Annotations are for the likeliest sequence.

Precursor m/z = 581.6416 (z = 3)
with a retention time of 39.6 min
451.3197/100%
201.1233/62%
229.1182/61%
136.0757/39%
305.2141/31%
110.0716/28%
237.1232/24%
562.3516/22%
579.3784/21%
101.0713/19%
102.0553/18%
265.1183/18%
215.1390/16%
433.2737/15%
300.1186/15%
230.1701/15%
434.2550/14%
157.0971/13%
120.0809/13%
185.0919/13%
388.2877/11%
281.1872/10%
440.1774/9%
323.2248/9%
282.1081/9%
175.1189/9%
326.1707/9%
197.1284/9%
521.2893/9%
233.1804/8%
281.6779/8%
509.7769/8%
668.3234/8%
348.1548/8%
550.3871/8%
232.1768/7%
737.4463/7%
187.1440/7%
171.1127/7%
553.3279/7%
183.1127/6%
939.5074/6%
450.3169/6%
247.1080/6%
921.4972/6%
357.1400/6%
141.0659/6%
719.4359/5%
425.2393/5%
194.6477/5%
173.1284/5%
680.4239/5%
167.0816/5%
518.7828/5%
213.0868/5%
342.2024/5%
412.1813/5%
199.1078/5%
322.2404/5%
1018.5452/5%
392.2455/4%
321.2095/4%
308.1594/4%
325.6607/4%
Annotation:
451.3197 → y1 +K[TMTpro]
579.3784 → y2 +Q
680.4239 → y3 +T
737.4463 → y4 +G
939.5074 → y6 +SD
518.7828 → y7(2+) +P
229.1182 → b2 +VE
342.2024 → b3 +I
562.3516 → y2-NH3
281.6779 → y2-NH3(2+)
719.4359 → y4-H2O
921.4972 → y6-H2O
1018.5452 → y7-H2O
509.7769 → y7-H2O(2+)
425.2393 → b4-H2O
201.1233 → a2
157.0971 → int PS-CO
167.0816 → int PS-H2O
171.1127 → int TP-CO
185.0919 → int PS
187.1440 → int IT-CO
197.1284 → int IT-H2O
199.1078 → int TP
215.1390 → int IT
237.1232 → int TY-CO
247.1080 → int TY-H2O
265.1183 → int TY
282.1081 → int PSD-H2O
300.1186 → int PSD
357.1400 → int PSDG
101.0713 → immonium Q
102.0553 → immonium E
136.0757 → immonium Y
305.2141 → whole tag
Ranking:
#1 VEITYTPSDGTQK[TMTpro] [0.99]
Share of listed intensity explained: 70%
Bonds covered: 8 of 12
Protein: Isocitrate dehydrogenase [NADP] cytoplasmic (IDH1, O75874)
Location: 152-164
Precursor neutral mass: 1741.903 Da

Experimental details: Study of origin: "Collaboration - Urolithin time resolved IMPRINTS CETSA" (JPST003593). Organism(s): Homo sapiens. Experimental condition: strain: HEK293; material: cells; fraction: 2. enzyme=trypsin. The instrument was Q Exactive, and the fragmentation method was HCD.